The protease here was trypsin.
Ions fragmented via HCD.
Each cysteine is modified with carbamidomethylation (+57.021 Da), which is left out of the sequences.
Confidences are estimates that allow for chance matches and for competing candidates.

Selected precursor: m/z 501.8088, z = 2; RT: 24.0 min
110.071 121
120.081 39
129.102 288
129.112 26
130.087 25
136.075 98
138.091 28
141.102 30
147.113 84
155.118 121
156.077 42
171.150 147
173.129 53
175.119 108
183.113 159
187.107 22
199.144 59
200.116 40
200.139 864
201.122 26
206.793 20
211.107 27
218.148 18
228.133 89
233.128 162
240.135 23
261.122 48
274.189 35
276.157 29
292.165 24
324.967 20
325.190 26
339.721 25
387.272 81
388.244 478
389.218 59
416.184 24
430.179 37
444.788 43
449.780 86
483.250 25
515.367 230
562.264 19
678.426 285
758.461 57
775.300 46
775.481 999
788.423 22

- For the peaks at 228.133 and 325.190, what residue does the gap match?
  Taking the difference yields 97.057, in agreement with proline (P), residue mass 97.053.

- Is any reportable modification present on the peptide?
  None to report.

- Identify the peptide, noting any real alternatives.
    NLPYKIVR (confident, 99%)

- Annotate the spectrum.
  y1	175.119
y2	274.189
y3	387.272
y4	515.367
y5	678.426
y5++	339.721
y6	775.481
y6++	388.244
y7++	444.788
b2	228.133
b3	325.190
y6-NH3	758.461
b2-NH3	211.107
a2	200.139
int PY-CO	233.128
int PY	261.122
int YK	292.165
int PYK	389.218
immonium R	129.112
immonium Y	136.075